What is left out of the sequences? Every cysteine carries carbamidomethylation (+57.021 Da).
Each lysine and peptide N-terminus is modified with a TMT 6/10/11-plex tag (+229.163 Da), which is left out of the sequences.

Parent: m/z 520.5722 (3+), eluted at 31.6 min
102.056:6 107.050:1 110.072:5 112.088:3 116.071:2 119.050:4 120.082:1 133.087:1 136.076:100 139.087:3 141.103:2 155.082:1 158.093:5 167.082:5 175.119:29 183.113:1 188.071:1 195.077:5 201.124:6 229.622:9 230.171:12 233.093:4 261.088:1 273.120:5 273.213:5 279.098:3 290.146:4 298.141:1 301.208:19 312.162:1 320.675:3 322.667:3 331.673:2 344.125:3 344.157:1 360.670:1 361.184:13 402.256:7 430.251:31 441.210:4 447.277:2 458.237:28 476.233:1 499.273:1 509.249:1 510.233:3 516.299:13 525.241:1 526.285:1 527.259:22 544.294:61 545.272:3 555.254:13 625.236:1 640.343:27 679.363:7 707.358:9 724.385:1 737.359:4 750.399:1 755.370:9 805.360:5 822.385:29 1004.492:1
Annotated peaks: 175.119 (y(1) +R), 290.146 (y(2) +D), 361.184 (y(3) +A), 458.237 (y(4) +P), 229.622 (y(4)^2), 625.236 (y(5) +S(+79.97)), 301.208 (b(1) +A), 430.251 (b(2) +E), 544.294 (b(3) +N), 707.358 (b(4) +Y), 822.385 (b(5) +D), 158.093 (y(1)-NH3), 273.120 (y(2)-NH3), 344.157 (y(3)-NH3), 441.210 (y(4)-NH3), 640.343 (y(6)-H3PO4), 320.675 (y(6)-H3PO4^2), 755.370 (y(7)-H3PO4), 526.285 (b(3)-H2O), 805.360 (b(5)-NH3), 1004.492 (b(7)-H3PO4), 273.213 (a(1)), 402.256 (a(2)), 516.299 (a(3)), 679.363 (a(4)), 279.098 (int YD), 102.056 (imm(E)), 112.088 (imm(R-NH3)), 136.076 (imm(Y)), 230.171 (whole tag)
Candidate peptides:
#1 AENYDIS(+79.97)PADR (0.99)
Molecular formula: C60[13C]4H100N16[15N]O26P | Precursor error: +5.1 ppm | Explained intensity: 80% | Backbone bonds with an ion: 10 of 10 | Protein: Ubiquitin-like modifier-activating enzyme 1 (Uba1, Q02053) | Precursor neutral mass: 1558.695 Da | Order not shown by the fragments: none

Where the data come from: Sampled organism(s): Mus musculus. The proteins were cleaved with trypsin. Tandem mass spectra were obtained by HCD.